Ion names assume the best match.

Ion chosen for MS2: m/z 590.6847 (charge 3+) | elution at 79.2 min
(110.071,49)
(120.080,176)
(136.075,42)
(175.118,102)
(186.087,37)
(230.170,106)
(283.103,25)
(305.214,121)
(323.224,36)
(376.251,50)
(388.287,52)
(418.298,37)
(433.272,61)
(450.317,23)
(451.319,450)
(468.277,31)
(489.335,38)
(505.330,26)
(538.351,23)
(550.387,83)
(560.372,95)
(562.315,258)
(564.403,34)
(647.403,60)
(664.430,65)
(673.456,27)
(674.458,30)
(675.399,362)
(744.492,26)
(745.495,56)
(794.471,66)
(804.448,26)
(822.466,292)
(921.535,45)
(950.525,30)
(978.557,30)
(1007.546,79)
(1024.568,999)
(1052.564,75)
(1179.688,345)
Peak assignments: 451.319 = y1 | 550.387 = y2 | 664.430 = y3 | 433.272 = b1 | 562.315 = b2 | 675.399 = b3 | 822.466 = b4 | 921.535 = b5 | 978.557 = b6 | 647.403 = a3 | 794.471 = a4 | 186.087 = internal GQ | 120.080 = imm F | 305.214 = intact tag
Interpretation: (+304.21)-QELFVGQNVK(+304.21) (confidence 0.99)
PTMs: a TMTpro tag on the N-terminus and a TMTpro tag on K10
Elemental formula: C68[13C]14H134N16[15N]4O22
Bonds covered: 9 of 9
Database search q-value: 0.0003
From protein: Box C/D snoRNA protein 1 (Znhit6, Q3UFB2)

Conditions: Taxonomy: Mus musculus. Sample details: material: chondrocytes; extract: total protein (unenriched); fraction: 10. Digestion: trypsin. Mass spectrometer used: Orbitrap Fusion Lumos.